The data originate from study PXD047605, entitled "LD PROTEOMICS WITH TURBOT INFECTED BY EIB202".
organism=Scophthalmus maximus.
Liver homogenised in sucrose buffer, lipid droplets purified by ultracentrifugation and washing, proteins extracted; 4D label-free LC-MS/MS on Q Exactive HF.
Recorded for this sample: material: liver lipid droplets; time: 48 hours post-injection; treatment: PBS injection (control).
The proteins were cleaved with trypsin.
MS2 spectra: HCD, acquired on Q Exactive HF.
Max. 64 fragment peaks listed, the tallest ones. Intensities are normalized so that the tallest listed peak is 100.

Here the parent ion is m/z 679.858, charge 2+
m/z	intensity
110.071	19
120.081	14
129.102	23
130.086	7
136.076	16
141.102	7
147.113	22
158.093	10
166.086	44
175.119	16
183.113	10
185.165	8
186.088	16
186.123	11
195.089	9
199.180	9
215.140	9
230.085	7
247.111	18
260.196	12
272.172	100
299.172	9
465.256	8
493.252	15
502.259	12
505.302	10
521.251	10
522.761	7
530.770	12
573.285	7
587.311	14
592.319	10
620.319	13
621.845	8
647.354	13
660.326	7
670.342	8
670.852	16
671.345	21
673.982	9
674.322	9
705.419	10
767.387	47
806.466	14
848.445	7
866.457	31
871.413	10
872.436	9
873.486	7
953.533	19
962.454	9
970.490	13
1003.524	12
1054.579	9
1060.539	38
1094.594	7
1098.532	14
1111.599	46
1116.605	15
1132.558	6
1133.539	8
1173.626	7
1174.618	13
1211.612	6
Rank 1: NALGHVFVSQMR, 90%
Calculated monoisotopic mass: 1357.6925 Da
Bonds covered: 8 of 11
Protein: Enoyl CoA hydratase domain containing 2 (ECHDC2, A0A2U9C8V2)
Precursor neutral mass: 1357.701 Da
Order not shown by the fragments: N1-A2, S9-M11
Explained peaks:
110.071	19	immonium H
120.081	14	immonium F
129.102	23	?
130.086	7	?
136.076	16	?
141.102	7	?
147.113	22	?
158.093	10	a(2)
166.086	44	?
175.119	16	y(1)
183.113	10	?
185.165	8	?
186.088	16	b(2)
186.123	11	?
195.089	9	?
199.180	9	?
215.140	9	?
230.085	7	?
247.111	18	?
260.196	12	?
272.172	100	?
299.172	9	b(3)
465.256	8	a(5)
493.252	15	b(5)
502.259	12	y(8)++
505.302	10	?
521.251	10	y(4)
522.761	7	?
530.770	12	y(9)++
573.285	7	?
587.311	14	y(10)++
592.319	10	b(6)
620.319	13	y(5)
621.845	8	?
647.354	13	?
660.326	7	?
670.342	8	?
670.852	16	prec-H2O++
671.345	21	prec-NH3++
673.982	9	?
674.322	9	?
705.419	10	?
767.387	47	y(6)
806.466	14	?
848.445	7	y(7)-H2O
866.457	31	y(7)
871.413	10	?
872.436	9	?
873.486	7	?
953.533	19	?
962.454	9	?
970.490	13	?
1003.524	12	y(8)
1054.579	9	?
1060.539	38	y(9)
1094.594	7	?
1098.532	14	?
1111.599	46	?
1116.605	15	?
1132.558	6	?
1133.539	8	?
1173.626	7	y(10)
1174.618	13	?
1211.612	6	?